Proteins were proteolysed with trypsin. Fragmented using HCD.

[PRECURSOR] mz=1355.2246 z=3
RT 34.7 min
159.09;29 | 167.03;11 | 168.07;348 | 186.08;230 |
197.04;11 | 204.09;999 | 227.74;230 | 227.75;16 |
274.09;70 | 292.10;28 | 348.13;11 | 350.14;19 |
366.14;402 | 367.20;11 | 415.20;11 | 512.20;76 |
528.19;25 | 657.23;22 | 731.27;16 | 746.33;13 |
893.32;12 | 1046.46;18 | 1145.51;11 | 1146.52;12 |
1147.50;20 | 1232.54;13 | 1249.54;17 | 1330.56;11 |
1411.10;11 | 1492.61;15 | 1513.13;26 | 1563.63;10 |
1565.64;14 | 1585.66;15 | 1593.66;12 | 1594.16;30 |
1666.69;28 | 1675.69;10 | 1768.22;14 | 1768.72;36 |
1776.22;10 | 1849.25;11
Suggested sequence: none found
Observed mass: 4062.652 Da